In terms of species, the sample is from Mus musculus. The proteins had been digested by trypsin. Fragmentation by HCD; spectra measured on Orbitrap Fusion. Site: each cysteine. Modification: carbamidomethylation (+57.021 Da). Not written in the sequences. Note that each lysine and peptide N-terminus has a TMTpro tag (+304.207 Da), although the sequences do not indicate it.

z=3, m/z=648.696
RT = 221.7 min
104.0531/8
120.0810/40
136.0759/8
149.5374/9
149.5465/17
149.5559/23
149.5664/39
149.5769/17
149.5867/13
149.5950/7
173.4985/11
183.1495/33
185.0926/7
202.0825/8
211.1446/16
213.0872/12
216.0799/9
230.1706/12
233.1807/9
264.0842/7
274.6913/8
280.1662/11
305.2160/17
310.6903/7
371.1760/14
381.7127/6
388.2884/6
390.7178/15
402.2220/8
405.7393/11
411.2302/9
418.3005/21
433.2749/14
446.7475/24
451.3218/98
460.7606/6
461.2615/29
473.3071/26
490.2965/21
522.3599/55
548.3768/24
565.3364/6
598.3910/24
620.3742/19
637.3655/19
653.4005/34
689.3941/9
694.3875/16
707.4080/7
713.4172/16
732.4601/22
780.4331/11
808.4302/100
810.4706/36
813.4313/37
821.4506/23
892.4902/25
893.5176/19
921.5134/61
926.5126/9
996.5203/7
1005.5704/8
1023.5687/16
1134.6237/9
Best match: QGFGNLPICMAK
Reliability: high, 99%
Calculated monoisotopic mass: 1943.0618 Da
Bonds covered: 11 of 11
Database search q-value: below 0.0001
Measured neutral mass: 1943.066 Da
Ions assigned: {"immonium M": 104.0531, "immonium F": 120.0810, "internal LP-CO": 183.1495, "internal LP": 211.1446, "cleaved tag": 305.2160, "internal PIC": 371.1760, "b1": 433.2749, "y1": 451.3218, "b2": 490.2965, "y2": 522.3599, "b3": 637.3655, "y3": 653.4005, "b4": 694.3875, "a5": 780.4331, "b5": 808.4302, "y4": 813.4313, "a6": 893.5176, "b6": 921.5134, "y5": 926.5126, "y6": 1023.5687}